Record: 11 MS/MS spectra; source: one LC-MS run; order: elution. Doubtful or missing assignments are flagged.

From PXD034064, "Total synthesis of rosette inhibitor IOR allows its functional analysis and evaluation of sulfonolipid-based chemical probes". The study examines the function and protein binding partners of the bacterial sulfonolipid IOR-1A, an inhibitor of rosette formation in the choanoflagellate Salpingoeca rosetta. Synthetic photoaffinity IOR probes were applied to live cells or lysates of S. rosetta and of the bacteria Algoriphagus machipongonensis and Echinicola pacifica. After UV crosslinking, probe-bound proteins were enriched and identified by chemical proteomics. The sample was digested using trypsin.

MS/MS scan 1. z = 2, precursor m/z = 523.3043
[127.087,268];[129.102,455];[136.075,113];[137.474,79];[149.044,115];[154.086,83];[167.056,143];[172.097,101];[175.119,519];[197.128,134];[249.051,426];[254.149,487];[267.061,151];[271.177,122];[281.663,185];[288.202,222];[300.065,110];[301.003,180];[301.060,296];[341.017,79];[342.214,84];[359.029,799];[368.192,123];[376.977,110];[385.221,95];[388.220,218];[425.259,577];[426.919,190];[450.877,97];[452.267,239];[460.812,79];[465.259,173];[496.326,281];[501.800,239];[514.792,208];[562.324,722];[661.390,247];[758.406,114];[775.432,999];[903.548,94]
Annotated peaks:
- 175.12: y1 +R
- 288.20: y2 +L
- 425.26: y3 +H
- 562.32: y4 +H
- 281.66: y4²⁺
- 661.39: y5 +V
- 775.43: y6 +N
- 388.22: y6²⁺
- 452.27: y7²⁺ +K
- 271.18: b2 +[Carbamyl]-VK
- 385.22: b3 +N
- 758.41: b6 +VHH
- 254.15: b2-NH3
- 368.19: b3-NH3
- 514.79: prec-NH3²⁺
- 342.21: int. KNV
Peptide matches: {"[Carbamyl]-VKNVHHLR": "toss-up", "VK[Carbamyl]NVHHLR": "long shot"}
The doubt is over which residue is modified.

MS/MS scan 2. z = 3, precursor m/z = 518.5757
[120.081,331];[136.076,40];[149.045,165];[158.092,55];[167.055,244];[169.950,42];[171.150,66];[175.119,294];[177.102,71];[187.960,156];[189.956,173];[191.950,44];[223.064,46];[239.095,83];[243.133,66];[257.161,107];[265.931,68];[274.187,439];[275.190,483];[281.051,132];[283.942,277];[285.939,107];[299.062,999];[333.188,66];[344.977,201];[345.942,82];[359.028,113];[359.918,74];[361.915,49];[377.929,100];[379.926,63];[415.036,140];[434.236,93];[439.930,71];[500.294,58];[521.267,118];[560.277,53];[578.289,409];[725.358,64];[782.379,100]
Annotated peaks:
- 175.12: y1 +R
- 333.19: y3 +AS
- 434.24: y4 +T
- 521.27: y5 +S
- 578.29: y6 +G
- 725.36: y7 +F
- 782.38: y8 +G
- 158.09: y1-NH3
- 560.28: y6-H2O
- 120.08: imm F
Peptide matches: {"TM[Oxidation]HK[Carbamyl]SQGFGSTASR": "likely", "[Carbamyl]-TM[Oxidation]HKSQGFGSTASR": "long shot"}
The doubt is over which residue is modified.
From protein: N-acetylglucosaminyl deacetylase, LmbE family (GCM10007049_28120, A0A918Q422)

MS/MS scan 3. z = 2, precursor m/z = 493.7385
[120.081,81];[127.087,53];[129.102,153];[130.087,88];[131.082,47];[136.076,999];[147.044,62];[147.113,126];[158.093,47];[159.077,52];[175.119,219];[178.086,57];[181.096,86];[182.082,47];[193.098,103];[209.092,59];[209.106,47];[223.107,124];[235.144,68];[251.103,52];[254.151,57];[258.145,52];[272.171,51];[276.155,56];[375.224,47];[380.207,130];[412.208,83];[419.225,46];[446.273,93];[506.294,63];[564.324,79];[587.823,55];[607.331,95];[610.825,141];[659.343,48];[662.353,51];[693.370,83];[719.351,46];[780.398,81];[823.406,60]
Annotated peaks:
- 175.12: y1 +R
- 607.33: y5
- 823.41: y7 +SE
- 412.21: y7²⁺
- 251.10: b2 +YS
- 158.09: y1-NH3
- 719.35: y6-NH3
- 223.11: a2
- 120.08: imm F
- 136.08: imm Y
Peptide matches: {"YSEGGFK[Carbamyl]R": "toss-up"}

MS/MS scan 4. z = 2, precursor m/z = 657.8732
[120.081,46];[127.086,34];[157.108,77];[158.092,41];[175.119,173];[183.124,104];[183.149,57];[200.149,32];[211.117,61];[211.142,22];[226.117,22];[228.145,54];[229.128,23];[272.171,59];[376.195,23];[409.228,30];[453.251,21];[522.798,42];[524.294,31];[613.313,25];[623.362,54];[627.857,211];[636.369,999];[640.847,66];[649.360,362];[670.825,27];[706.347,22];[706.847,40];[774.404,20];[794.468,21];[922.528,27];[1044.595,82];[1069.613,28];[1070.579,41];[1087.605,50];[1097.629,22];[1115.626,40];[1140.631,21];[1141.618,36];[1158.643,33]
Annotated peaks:
- 175.12: y1 +R
- 1087.61: y9
- 1158.64: y10 +A
- 228.15: b2 +RA
- 453.25: b4 +PQ
- 524.29: b5 +A
- 623.36: b6 +V
- 794.47: b7 +K[Carbamyl]
- 922.53: b8 +Q
- 1140.63: b10 +FA
- 157.11: y1-H2O
- 158.09: y1-NH3
- 229.13: y2-NH3
- 376.20: y3-NH3
- 1070.58: y9-NH3
- 1141.62: y10-NH3
- 211.12: b2-NH3
- 200.15: a2
- 649.36: prec-NH3²⁺
- 120.08: imm F
Peptide matches: {"RAPQAVK[Carbamyl]QFAR": "very likely"}
Modifications: carbamylation on K7; Mass error: +0.1 ppm; From protein: Isocitrate dehydrogenase [NADP] (icd, A0A918Q1U2); Order not shown by the fragments: P3-Q4, F9-A10

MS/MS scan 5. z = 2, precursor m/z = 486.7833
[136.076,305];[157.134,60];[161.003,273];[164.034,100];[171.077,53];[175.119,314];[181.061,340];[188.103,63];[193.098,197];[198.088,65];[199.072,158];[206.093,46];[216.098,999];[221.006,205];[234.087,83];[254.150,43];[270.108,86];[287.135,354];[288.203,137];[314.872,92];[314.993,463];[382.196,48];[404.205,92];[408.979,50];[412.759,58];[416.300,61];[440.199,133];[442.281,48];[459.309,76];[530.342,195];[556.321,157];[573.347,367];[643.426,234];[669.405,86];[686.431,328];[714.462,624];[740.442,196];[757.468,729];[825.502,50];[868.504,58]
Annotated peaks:
- 175.12: y1 +R
- 288.20: y2 +L
- 459.31: y3 +K[Carbamyl]
- 573.35: y4 +N
- 686.43: y5 +L
- 757.47: y6 +A
- 216.10: b2 +SQ
- 287.14: b3 +A
- 442.28: y3-NH3
- 556.32: y4-NH3
- 669.41: y5-NH3
- 740.44: y6-NH3
- 868.50: y7-NH3
- 198.09: b2-H2O
- 199.07: b2-NH3
- 270.11: b3-NH3
- 188.10: a2
Peptide matches: {"SQALNK[Carbamyl]LR": "very likely"}
Modifications: carbamylation on K6; Mass error: +0.8 ppm; From protein: 3-methylcrotonyl CoA carboxylase (PTSG_07327, F2UJ36); Order not shown by the fragments: S1-Q2

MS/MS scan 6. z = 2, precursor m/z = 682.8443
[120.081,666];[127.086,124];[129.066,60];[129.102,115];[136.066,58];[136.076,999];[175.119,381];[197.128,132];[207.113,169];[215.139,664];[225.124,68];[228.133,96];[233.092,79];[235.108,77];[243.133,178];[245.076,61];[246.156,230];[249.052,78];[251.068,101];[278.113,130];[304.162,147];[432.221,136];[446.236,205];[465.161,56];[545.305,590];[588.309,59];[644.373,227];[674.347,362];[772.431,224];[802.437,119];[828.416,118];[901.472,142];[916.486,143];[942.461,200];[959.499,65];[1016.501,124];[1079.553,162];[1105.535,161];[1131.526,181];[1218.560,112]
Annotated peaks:
- 175.12: y1 +R
- 304.16: y2 +E
- 432.22: y3 +Q
- 545.31: y4 +L
- 674.35: y5 +E
- 959.50: y7 +NK[Carbamyl]
- 243.13: b2 +EI
- 828.42: y6-NH3
- 942.46: y7-NH3
- 1105.54: y8-NH3
- 225.12: b2-H2O
- 215.14: a2
- 278.11: int. YN
- 136.08: imm Y
Peptide matches: {"EIYNK[Carbamyl]ELQER": "likely"}

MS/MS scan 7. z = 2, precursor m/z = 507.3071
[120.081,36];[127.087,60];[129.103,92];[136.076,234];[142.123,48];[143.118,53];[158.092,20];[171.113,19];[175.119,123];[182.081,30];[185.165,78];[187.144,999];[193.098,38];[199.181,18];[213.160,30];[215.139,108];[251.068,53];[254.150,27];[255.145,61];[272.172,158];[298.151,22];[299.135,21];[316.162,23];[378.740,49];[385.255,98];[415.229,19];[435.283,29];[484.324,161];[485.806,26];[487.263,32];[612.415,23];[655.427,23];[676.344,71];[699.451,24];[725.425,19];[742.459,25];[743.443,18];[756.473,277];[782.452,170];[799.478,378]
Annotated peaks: none made
Peptide matches: not identified

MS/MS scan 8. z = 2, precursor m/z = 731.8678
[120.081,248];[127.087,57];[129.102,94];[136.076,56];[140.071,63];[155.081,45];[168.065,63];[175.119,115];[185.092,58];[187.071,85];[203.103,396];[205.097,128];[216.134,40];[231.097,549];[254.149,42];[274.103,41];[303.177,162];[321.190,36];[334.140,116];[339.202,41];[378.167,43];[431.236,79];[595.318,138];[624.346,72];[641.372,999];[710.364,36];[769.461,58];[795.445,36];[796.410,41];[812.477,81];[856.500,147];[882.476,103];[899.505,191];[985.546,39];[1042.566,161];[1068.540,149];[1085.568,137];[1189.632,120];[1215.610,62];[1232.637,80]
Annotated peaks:
- 175.12: y1 +R
- 303.18: y3 +GA
- 431.24: y4 +Q
- 641.37: y6 +PL
- 321.19: y6²⁺
- 812.48: y7 +K[Carbamyl]
- 899.51: y8 +S
- 1085.57: y10 +GE
- 1232.64: y11 +F
- 231.10: b2 +TE
- 378.17: b3 +F
- 624.35: y6-NH3
- 795.45: y7-NH3
- 882.48: y8-NH3
- 1068.54: y10-NH3
- 1215.61: y11-NH3
- 203.10: a2
- 187.07: int. GE
- 205.10: int. FG
- 274.10: int. GES
- 334.14: int. EFG
- 339.20: int. PLQ
- 120.08: imm F
Peptide matches: {"TEFGESK[Carbamyl]PLQGAR": "very likely"}
Modifications: carbamylation on K7; Mass error: -0.1 ppm; From protein: Adenosylhomocysteinase (ahcY, A0A918UQD8); Order not shown by the fragments: T1-E2, G4-E5, P8-L9, G11-A12

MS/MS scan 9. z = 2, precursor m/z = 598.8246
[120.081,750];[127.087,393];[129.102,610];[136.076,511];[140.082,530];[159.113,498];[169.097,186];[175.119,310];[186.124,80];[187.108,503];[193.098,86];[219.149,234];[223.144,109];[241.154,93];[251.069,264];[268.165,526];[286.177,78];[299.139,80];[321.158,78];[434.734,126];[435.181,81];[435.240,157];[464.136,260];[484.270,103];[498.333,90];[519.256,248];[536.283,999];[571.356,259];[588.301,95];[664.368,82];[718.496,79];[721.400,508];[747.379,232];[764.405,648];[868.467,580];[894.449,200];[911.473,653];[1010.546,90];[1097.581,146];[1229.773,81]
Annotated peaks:
- 175.12: y1 +R
- 536.28: y4 +PTY
- 764.41: y6 +GK[Carbamyl]
- 911.47: y7 +F
- 1010.55: y8 +V
- 1097.58: y9 +S
- 187.11: b2 +VS
- 286.18: b3 +V
- 321.16: y2-NH3
- 519.26: y4-NH3
- 747.38: y6-NH3
- 894.45: y7-NH3
- 169.10: b2-H2O
- 268.17: b3-H2O
- 159.11: a2
- 120.08: imm F
- 136.08: imm Y
Peptide matches: {"VSVFGK[Carbamyl]PTYR": "very likely"}
Modifications: carbamylation on K6; Mass error: -0.3 ppm; From protein: Periplasmic beta-glucosidase (GCM10007049_18420, A0A918UPE1); Order not shown by the fragments: G5-K6, P7-Y9

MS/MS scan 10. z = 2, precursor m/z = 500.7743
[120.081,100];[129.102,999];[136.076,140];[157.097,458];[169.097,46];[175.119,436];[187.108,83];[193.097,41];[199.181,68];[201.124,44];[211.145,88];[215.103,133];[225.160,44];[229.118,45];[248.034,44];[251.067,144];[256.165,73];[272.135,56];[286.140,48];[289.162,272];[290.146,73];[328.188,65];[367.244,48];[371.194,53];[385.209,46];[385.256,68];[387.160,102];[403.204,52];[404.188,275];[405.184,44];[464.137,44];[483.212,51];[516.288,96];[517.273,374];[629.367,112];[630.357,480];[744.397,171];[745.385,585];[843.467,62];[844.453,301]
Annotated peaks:
- 175.12: y1 +R
- 289.16: y2 +N
- 404.19: y3 +N[Deamidated]
- 517.27: y4 +I
- 630.36: y5 +L
- 745.39: y6 +D
- 844.45: y7 +V
- 157.10: b2 +GV
- 256.17: b3 +V
- 371.19: b4 +D
- 272.14: y2-NH3
- 387.16: y3-NH3
- 129.10: a2
- 187.11: int. VD-CO
- 201.12: int. DL-CO
- 215.10: int. VD
- 229.12: int. DL
- 328.19: int. VDL
Peptide matches: {"GVVDLIN[Deamidated]NR": "likely", "GVVDLINN[Deamidated]R": "long shot"}
The doubt is over which residue is modified.

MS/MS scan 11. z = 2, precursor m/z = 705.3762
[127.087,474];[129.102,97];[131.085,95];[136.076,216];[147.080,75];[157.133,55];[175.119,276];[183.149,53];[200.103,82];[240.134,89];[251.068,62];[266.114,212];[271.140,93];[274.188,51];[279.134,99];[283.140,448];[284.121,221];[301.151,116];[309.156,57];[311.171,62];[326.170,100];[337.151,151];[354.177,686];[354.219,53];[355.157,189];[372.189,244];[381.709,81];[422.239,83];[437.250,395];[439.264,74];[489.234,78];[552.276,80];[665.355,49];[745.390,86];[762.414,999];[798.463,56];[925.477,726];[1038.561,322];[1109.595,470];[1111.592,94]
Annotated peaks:
- 175.12: y1 +R
- 274.19: y2 +V
- 437.25: y3 +Y
- 552.28: y4 +D
- 665.36: y5 +L
- 762.41: y6 +P
- 381.71: y6²⁺
- 925.48: y7 +Y
- 1038.56: y8 +I
- 1109.60: y9 +A
- 301.15: b2 +EK[Carbamyl]
- 372.19: b3 +A
- 745.39: b6 +IYP
- 283.14: b2-H2O
- 284.12: b2-NH3
- 354.18: b3-H2O
- 355.16: b3-NH3
- 326.17: int. PLD
- 489.23: int. YPLD
- 136.08: imm Y
Peptide matches: {"EK[Carbamyl]AIYPLDYVR": "likely", "[Carbamyl]-EKAIYPLDYVR": "long shot"}
The doubt is over which residue is modified.
From protein: Glycine dehydrogenase (decarboxylating) (gcvP, A0A918PVK1)